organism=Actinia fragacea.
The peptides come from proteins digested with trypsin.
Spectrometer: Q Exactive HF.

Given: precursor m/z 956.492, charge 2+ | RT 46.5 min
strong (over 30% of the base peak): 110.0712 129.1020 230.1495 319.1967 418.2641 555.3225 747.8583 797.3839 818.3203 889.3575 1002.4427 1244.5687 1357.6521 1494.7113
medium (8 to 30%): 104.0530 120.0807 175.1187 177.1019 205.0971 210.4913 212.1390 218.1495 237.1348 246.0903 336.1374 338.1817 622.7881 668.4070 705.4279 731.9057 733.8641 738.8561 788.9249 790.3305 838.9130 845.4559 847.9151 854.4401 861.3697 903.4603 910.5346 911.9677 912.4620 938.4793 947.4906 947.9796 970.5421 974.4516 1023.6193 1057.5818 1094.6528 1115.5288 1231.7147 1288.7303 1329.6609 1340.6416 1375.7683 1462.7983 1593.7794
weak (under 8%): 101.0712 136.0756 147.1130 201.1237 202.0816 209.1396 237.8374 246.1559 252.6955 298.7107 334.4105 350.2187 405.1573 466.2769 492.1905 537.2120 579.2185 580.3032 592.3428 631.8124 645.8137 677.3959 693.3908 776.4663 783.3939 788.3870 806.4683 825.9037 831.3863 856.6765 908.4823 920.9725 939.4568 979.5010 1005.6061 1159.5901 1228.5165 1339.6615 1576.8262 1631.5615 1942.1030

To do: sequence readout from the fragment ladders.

Taking the precursor at m/z 956.492 with its charge of 2+, we get a neutral mass of 1910.969 Da.

y series read C-terminus first; origin at water plus a proton (19.018):
y2 218.1495: +199.1317 = a mass that would fit A + K
y3 319.1967: +101.0472 = T
y4 418.2641: +99.0674 = V
y5 555.3225: +137.0584 = H
y6 668.4070: +113.0845 = L/I
y8 910.5346: +242.1276 = a mass that would fit E + L/I, or K + N
y9 1023.6193: +113.0847 = L/I
y10 1094.6528: +71.0335 = A
y11 1231.7147: +137.0619 = H
y12 1288.7303: +57.0156 = G
y13 1375.7683: +87.0380 = S
y14 1462.7983: +87.0300 = S
y15 1576.8262: +114.0279 = N
MH+ minus the last y ion: 335.15 = a gap (residues unknown)

The b series goes from the N-terminus, and its starting value is a proton (1.007):
b2 205.0971: +204.0898 = a mass that would fit F + G
b3 336.1374: +131.0403 = M
b5 537.2120: +201.0746 = a mass that would fit N + S
b? 818.3203: +281.1083 = a gap (residues unknown)
b? 889.3575: +71.0372 = A
b? 1002.4427: +113.0852 = L/I
b? 1115.5288: +113.0861 = L/I
b? 1244.5687: +129.0399 = E
b? 1357.6521: +113.0834 = L/I
b? 1494.7113: +137.0592 = H
b? 1593.7794: +99.0681 = V
Whole peptide (MH+, less water) minus the last b ion: 300.19 = a gap (residues unknown)

Result: [204.0898 Da]MNSSGHALLELHVT[199.1317 Da], incomplete where a mass is shown. Read L as L or I.

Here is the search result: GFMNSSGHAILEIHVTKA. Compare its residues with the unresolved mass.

GF weighs 204.090, for the gap of 204.0898.
KA weighs 199.132, for the gap of 199.1317.
Total: 1910.967 Da calculated, 1910.969 Da from the precursor.

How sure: 99%
Peaks accounted for: 218.1495 y2+ | 319.1967 y3+ | 418.2641 y4+ | 555.3225 y5+ | 668.4070 y6+ | 910.5346 y8+ | 1023.6193 y9+ | 1094.6528 y10+ | 1231.7147 y11+ | 1288.7303 y12+ | 1375.7683 y13+ | 1462.7983 y14+ | 731.9057 y14++ | 1576.8262 y15+ | 788.9249 y15++ | 854.4401 y16++ | 205.0971 b2+ | 336.1374 b3+ | 537.2120 b5+ | 818.3203 b8+ | 889.3575 b9+ | 1002.4427 b10+ | 1115.5288 b11+ | 1244.5687 b12+ | 622.7881 b12++ | 1357.6521 b13+ | 1494.7113 b14+ | 747.8583 b14++ | 1593.7794 b15+ | 797.3839 b15++ | 847.9151 b16++ | 911.9677 b17++ | 201.1237 y2-NH3+ | 1005.6061 y9-H2O+ | 1340.6416 b13-NH3+ | 738.8561 b14-H2O++ | 788.3870 b15-H2O++ | 838.9130 b16-H2O++ | 903.4603 b17-NH3++ | 177.1019 a2+ | 790.3305 a8+ | 861.3697 a9+ | 974.4516 a10+ | 1329.6609 a13+ | 947.4906 parent-H2O++ | 947.9796 parent-NH3++ | 202.0816 int(NS) | 209.1396 int(HV-CO) | 212.1390 int(TK-H2O) | 230.1495 int(TK) | 237.1348 int(HV) | 246.0903 int(MN) | 338.1817 int(HVT) | 350.2187 int(IHV) | 466.2769 int(HVTK) | 104.0530 imm. M | 110.0712 imm. H | 120.0807 imm. F | 912.4620 b17++ 13C